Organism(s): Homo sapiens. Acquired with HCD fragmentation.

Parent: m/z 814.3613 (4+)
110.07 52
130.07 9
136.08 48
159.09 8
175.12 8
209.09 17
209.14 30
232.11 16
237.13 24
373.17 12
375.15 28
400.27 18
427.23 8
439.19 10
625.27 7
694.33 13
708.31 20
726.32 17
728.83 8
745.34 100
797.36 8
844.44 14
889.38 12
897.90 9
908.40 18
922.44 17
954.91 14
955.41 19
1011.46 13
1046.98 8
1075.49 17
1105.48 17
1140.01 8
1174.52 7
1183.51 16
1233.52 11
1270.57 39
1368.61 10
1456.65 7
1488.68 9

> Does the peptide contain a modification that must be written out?
Yes, modified as follows: carbamidomethylation on C24.

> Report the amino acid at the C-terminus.
Arginine [R].

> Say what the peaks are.
175.12 y1 | 745.34 y7 | 373.17 y7++ | 908.40 y8 | 1270.57 y11 | 1456.65 y12 | 728.83 y12++ | 797.36 y13++ | 954.91 y16++ | 1011.46 y17++ | 1046.98 y18++ | 1075.49 y19++ | 1140.01 y20++ | 1183.51 y21++ | 237.13 b2 | 439.19 b4 | 625.27 b5 | 726.32 b6 | 889.38 b7 | 1233.52 b11 | 1105.48 b19++ | 1174.52 y21-H2O++ | 708.31 b6-H2O | 209.14 a2 | 694.33 internal PQHYPA | 110.07 imm H | 136.08 imm Y | 159.09 imm W | 955.41 y16++ isotope

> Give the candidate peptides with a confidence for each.
HVSDWTYSEGALDEAHWPQHYPAC(cam)GGQR (0.99)

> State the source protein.
Carbonic anhydrase 6 (CA6, P23280), residues 19 to 46.

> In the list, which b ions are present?
b2, b4, b5, b6, b7, b11 and b19.